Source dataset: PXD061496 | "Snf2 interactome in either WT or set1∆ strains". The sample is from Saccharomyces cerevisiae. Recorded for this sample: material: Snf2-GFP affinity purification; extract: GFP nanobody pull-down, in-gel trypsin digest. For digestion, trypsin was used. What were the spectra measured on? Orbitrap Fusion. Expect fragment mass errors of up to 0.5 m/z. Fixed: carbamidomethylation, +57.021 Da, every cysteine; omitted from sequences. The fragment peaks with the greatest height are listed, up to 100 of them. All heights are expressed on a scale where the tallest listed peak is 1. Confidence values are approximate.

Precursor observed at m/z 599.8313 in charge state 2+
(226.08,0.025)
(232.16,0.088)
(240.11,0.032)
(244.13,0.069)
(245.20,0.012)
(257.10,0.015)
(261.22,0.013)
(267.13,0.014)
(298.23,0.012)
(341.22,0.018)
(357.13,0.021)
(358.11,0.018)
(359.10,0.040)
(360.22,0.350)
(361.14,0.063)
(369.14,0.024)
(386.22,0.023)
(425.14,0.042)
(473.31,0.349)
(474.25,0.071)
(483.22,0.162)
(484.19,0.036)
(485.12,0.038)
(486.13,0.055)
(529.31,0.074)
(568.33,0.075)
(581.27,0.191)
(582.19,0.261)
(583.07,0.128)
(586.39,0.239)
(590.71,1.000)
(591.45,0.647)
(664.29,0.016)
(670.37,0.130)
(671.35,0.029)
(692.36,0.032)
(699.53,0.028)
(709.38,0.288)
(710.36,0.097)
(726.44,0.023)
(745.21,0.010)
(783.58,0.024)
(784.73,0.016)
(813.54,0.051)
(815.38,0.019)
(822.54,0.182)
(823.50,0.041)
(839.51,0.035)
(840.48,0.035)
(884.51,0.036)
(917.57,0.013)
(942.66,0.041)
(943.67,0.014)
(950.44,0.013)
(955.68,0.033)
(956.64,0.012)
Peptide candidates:
#1 TFHSRPLAGGR: possible, 45%
Assignments:
  232.16 y2
  360.22 y4
  473.31 y5
  813.54 y8
  386.22 b3
  839.51 b7
  369.14 b3-NH3
  709.38 b6-NH3
  822.54 b7-NH3
  590.71 parent-H2O²⁺
  361.14 y4 M+1
  474.25 y5 M+1
  710.36 b6-NH3 M+1
  823.50 b7-NH3 M+1